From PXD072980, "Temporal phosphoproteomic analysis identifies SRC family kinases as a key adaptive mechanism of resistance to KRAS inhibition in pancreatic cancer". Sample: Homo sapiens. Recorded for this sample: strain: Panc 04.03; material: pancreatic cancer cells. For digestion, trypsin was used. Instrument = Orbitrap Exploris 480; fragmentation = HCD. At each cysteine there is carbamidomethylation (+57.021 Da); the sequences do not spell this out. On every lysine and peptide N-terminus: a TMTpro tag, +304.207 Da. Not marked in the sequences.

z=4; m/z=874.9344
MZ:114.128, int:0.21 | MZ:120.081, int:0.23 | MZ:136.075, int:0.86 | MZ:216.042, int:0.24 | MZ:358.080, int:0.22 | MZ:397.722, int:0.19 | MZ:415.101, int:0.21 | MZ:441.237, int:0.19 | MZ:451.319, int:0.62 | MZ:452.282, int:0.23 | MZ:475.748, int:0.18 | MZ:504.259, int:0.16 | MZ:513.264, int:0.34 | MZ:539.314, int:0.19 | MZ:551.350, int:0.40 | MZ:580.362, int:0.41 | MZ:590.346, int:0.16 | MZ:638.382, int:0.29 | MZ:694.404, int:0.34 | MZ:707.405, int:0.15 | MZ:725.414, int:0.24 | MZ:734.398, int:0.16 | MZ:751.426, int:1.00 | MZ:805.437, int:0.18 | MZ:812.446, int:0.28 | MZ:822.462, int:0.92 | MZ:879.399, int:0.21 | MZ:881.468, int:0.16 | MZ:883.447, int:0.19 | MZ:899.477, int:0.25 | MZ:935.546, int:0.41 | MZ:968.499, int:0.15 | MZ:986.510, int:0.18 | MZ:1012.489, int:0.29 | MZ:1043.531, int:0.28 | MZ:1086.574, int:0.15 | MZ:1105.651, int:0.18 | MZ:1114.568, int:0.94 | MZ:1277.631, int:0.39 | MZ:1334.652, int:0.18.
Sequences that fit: {"FVSSSSSGAYGGGYGGVLT[Phospho]ASDGLLAGNEK": "55%", "FVSSSSSGAYGGGYGGVLTAS[Phospho]DGLLAGNEK": "40%", "FVSSSSSGAYGGGY[Phospho]GGVLTASDGLLAGNEK": "5%"}
The doubt is over which residue is modified.
Protein's organism: Homo sapiens
Neutral mass: 3495.708 Da
Annotation (first sequence): 751.426 y4 | 1114.568 b9 | 822.462 y5 | 136.075 imm(Y) | 451.319 y1 | 580.362 y2 | 935.546 y6 | 551.350 b2 | 1277.631 b10 | 694.404 y3 | 638.382 b3 | 1043.531 b8 | 812.446 b5 | 899.477 b6 | 725.414 b4 | 120.081 imm(F) | 452.282 b1 | 805.437 y5-NH3 | 1334.652 b11 | 1105.651 y8 | 986.510 b7 | 734.398 y4-NH3 | 881.468 b6-H2O | 1086.574 a9 | 968.499 b7-H2O | 707.405 b4-H2O